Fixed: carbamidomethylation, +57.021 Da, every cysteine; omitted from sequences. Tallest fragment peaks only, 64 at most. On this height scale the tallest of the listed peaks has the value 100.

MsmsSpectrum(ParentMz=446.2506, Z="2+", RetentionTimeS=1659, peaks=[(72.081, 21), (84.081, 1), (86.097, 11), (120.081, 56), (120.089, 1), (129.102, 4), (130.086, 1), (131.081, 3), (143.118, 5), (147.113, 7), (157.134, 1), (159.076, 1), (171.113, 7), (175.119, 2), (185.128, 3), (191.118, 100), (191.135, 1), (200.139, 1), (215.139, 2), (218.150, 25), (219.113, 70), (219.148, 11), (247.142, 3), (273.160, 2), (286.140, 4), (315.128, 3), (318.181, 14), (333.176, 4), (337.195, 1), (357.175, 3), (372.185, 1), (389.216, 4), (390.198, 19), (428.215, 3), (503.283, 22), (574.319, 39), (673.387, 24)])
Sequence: AFVAIGDAK, high, 99%
Modified residues: none
Theoretical neutral mass: 890.4862 Da
Precursor error: +0.5 ppm
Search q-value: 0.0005
Species: Psylliodes chrysocephalus
Observed mass: 890.487 Da
Ions assigned: 191.118 = a2 | 219.113 = b2 | 120.081 = F immonium | 574.319 = y6 | 218.150 = y2 | 673.387 = y7 | 503.283 = y5 | 72.081 = V immonium | 390.198 = y4 | 318.181 = b3 | 86.097 = L/I immonium | 219.148 = int(FV-CO) | 171.113 = int(VA) | 147.113 = y1 | 143.118 = int(VA-CO) | 129.102 = y1-H2O | 389.216 = b4 | 286.140 = int(IGD) | 333.176 = y3 | 247.142 = int(FV) | 357.175 = int(AIGD) | 185.128 = int(AI) | 84.081 = K-NH3 immonium | 200.139 = y2-H2O | 157.134 = int(AI-CO) | 337.195 = y7 2+ | 130.086 = y1-NH3 | 372.185 = y4-H2O

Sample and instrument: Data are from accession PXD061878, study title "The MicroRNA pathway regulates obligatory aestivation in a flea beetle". Source species: Psylliodes chrysocephalus. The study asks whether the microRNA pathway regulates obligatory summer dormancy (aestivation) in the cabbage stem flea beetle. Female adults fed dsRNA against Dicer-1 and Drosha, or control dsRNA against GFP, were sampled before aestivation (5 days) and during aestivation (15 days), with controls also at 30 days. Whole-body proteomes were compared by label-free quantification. Sample conditions: material: whole body, adult females (pool of 4). Proteolysis was carried out with trypsin. The fragmentation method was HCD, and the measurements were made on Q Exactive.